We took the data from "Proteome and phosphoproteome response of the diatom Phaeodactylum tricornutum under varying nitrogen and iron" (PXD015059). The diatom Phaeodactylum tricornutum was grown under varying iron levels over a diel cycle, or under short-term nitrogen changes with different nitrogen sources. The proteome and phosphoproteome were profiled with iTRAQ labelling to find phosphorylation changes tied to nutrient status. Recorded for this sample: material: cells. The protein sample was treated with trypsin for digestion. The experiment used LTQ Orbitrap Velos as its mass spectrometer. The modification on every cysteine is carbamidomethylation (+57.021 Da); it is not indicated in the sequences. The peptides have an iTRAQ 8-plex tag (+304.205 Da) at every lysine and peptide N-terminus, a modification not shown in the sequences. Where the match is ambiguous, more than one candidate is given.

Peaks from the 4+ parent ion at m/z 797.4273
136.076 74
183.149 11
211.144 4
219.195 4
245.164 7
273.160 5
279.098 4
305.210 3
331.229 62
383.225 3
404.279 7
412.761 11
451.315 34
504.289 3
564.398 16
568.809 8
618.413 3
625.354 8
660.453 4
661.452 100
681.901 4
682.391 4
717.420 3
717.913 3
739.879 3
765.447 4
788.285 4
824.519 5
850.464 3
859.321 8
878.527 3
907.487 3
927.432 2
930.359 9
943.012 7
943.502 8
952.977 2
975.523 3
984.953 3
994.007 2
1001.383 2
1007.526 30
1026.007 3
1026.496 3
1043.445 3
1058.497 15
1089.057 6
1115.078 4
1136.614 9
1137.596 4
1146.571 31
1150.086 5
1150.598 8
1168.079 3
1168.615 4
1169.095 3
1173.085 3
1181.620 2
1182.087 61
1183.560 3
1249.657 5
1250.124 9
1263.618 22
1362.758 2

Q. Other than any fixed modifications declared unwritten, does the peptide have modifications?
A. Yes. To be listed: oxidation on M4.

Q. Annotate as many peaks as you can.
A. 661.452 y3, 136.076 Imm-Y, 331.229 y3²⁺, 1182.087 b19²⁺, 451.315 y1, 1146.571 b18²⁺, 1007.526 b16²⁺, 1263.618 b20²⁺, 564.398 y2, 412.761 y4²⁺, 183.149 int PI-CO, 1136.614 b7, 943.012 b15²⁺, 404.279 b1, 1089.057 b17²⁺, 824.519 y4, 279.098 int YD, 211.144 int PI, 765.447 b4, 907.487 b14²⁺, 878.527 b5, 618.413 b3, 305.210 tag ion, 1173.085 b19-H2O²⁺

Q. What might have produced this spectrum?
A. VTIM(+15.99)LEELLAAGHDAEYDAYPIK, almost certain, 99%

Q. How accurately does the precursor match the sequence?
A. +0.7 ppm, based on a calculated m/z of 797.4268.